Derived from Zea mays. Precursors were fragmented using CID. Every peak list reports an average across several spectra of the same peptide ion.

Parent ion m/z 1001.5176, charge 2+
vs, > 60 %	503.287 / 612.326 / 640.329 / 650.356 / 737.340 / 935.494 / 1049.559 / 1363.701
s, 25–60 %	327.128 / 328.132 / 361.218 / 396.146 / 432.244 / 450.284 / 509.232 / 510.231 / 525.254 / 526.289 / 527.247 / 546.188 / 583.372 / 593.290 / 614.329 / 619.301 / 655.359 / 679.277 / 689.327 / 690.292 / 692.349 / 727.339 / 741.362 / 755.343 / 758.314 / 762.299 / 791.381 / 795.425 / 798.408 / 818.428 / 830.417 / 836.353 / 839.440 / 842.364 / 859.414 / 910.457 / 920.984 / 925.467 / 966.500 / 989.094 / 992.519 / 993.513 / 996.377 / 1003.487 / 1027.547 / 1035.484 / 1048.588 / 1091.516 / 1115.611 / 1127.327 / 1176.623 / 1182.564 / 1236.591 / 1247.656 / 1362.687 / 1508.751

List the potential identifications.
YYSLLDAQLDAVFAAVSR (confidence 99%)

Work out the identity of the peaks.
ion	m/z
y3	361.22
y4	432.24
y5	503.29
y6	650.36
y9	935.49
y10	1048.59
y11	1176.62
y12	1247.66
y13	1362.69
b2	327.13
b4	527.25
b5	640.33
b6	755.34
b10	1182.56
b3-H2O	396.15
b4-H2O	509.23
b6-H2O	737.34
b11-NH3	1236.59
a5	612.33
parent-H2O^2	992.52
y13+i	1363.70